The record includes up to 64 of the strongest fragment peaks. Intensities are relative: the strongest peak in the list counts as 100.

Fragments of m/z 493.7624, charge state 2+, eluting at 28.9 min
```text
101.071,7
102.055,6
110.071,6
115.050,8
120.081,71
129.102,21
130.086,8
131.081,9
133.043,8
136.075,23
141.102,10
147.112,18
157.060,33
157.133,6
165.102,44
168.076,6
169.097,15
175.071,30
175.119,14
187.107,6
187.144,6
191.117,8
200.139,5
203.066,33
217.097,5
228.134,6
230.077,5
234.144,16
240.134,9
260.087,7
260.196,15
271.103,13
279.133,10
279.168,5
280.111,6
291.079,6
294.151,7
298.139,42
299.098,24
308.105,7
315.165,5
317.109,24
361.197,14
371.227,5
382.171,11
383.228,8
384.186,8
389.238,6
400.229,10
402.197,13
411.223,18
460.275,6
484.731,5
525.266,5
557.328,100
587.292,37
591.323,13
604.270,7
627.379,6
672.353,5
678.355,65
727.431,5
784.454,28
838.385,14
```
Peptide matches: {"SDGGIPAEIK": 0.99}
Monoisotopic mass: 985.5080 Da
Error: +2.2 ppm
Share of listed intensity explained: 41%
Backbone bonds with an ion: 8 of 9
Precursor neutral mass: 985.510 Da
Identified fragments:
- y1 +K, 147.112
- y2 +I, 260.196
- y3 +E, 389.238
- y4 +A, 460.275
- y5 +P, 557.328
- y5++, 279.168
- y7 +GI, 727.431
- y8 +G, 784.454
- b2 +SD, 203.066
- b3 +G, 260.087
- b4 +G, 317.109
- y1-H2O, 129.102
- y1-NH3, 130.086
- y3-H2O, 371.227
- b4-H2O, 299.098
- a2, 175.071
- int GGI, 228.134
- int DGG, 230.077
- int PAE, 298.139
- int IPAE, 411.223
- imm(E), 102.055

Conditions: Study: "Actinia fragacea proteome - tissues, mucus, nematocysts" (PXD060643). The origin of the sample is Actinia fragacea. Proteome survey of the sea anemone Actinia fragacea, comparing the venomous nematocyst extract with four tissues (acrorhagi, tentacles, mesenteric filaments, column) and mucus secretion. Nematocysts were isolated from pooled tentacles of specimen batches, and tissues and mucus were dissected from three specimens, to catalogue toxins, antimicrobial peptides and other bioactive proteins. Recorded for this sample: material: nematocysts; extract: SDT buffer protein extract, trypsin digest. Protein cleavage by trypsin. Data were collected on Q Exactive HF.